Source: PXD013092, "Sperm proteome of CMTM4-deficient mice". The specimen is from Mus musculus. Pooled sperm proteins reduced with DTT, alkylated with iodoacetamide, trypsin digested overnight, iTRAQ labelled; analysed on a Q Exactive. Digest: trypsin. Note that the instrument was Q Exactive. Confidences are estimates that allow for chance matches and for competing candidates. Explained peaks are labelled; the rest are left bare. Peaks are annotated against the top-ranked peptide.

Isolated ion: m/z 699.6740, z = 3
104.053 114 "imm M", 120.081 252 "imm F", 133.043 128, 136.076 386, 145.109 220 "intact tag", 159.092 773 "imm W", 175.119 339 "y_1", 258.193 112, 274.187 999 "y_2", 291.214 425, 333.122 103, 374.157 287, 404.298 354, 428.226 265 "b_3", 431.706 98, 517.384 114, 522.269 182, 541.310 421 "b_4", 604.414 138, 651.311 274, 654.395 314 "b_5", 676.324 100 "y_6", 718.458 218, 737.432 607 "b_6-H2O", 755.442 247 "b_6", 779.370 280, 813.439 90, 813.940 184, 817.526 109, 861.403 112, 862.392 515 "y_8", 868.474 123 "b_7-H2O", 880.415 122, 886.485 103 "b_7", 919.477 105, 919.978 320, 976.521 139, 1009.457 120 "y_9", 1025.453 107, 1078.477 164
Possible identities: {"[+144.1021]-GPELLTMW[+15.9949]FGESEAN[+0.9840]VR": 0.95}
Mods: an iTRAQ 4-plex tag on the N-terminus, oxidation on W8 and deamidation on N15 | Explained intensity: 55% | Protein's organism: Mus musculus